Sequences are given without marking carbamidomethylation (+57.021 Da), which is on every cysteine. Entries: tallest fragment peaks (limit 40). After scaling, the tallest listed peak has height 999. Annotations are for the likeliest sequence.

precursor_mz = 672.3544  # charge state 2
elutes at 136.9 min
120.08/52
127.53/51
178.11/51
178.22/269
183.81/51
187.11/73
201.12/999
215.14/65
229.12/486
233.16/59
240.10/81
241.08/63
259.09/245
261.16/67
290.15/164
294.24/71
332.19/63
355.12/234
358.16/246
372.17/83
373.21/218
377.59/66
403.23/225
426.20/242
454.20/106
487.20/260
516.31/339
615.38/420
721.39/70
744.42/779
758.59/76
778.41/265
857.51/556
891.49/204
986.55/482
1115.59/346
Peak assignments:
| m/z | ion |
|---|---|
| 290.15 | y2 |
| 403.23 | y3 |
| 516.31 | y4 |
| 615.38 | y5 |
| 744.42 | y6 |
| 857.51 | y7 |
| 986.55 | y8 |
| 1115.59 | y9 |
| 229.12 | b2 |
| 358.16 | b3 |
| 487.20 | b4 |
| 201.12 | a2 |
| 241.08 | int. EE-H2O |
| 259.09 | int. EE |
| 372.17 | int. LEE |
Candidate sequences:
  DLEELEVILRD | almost certain, 99%
PTMs: none; Calculated mass: 1342.6980 Da; Mass error: -2.8 ppm; Explained intensity: 70%; Cleavages seen: 8 of 10; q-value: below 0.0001; Source protein: Regulator of microtubule dynamics protein 3 (RMDN3, Q96TC7); Neutral mass: 1342.694 Da

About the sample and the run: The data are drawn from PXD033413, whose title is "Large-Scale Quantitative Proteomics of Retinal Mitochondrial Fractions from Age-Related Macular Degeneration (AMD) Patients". The sample derives from Homo sapiens. Experimental condition: material: retinal pigment epithelium, organelle-enriched fraction; clinical group: no AMD (Minnesota Grading System stage 1). Protein cleavage by trypsin. Data acquired on Orbitrap Fusion Lumos.